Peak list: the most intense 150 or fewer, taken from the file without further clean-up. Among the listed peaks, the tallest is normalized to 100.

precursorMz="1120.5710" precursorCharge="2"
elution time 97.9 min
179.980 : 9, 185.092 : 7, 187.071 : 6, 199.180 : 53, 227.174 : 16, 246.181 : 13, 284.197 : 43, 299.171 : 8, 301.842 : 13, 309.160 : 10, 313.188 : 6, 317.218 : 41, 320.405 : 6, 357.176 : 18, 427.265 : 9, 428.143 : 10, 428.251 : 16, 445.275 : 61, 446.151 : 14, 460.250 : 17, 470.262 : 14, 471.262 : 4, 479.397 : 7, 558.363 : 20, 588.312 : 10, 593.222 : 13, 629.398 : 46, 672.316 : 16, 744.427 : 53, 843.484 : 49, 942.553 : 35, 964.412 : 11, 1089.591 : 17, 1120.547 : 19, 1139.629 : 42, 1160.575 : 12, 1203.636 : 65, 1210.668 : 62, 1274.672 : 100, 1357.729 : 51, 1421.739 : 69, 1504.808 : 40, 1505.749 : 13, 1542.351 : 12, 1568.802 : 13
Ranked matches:
  IIGADSDFFANM[Oxidation]VVDAIQAVK (99%)
Calculated monoisotopic mass: 2239.1195 Da; Error: +3.6 ppm; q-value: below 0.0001; Protein match: T-complex protein 1 subunit alpha (SMACR_01159, A0A8S8ZE46); Location: 160-180; Protein's organism: Sordaria macrospora; Order not shown by the fragments: A4-D5, S6-D7, V20-K21
Marked peaks:
* 187.071 = int AD
* 199.180 = a2
* 227.174 = b2
* 246.181 = y2
* 284.197 = b3
* 299.171 = int QAV
* 313.188 = int AIQ
* 317.218 = y3
* 357.176 = int IGAD
* 427.265 = y4-H2O
* 428.251 = y4-NH3
* 445.275 = y4
* 470.262 = b5
* 471.262 = b5 13C
* 558.363 = y5
* 629.398 = y6
* 672.316 = b7
* 744.427 = y7
* 843.484 = y8
* 942.553 = y9
* 1089.591 = y10
* 1203.636 = y11
* 1210.668 = y12-CH4SO
* 1274.672 = y12
* 1421.739 = y13
* 1504.808 = y14-CH4SO
* 1568.802 = y14

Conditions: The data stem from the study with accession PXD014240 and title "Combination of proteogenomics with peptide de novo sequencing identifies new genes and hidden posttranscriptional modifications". Material from Sordaria macrospora was analysed. Experimental condition: strain: R19027 (wild type); genotype: wild type; genome: PRJNA391581; material: mycelium; time: 7 days; medium: BMM liquid medium; method: trypsin digestion, pH 8. Cleaved with trypsin.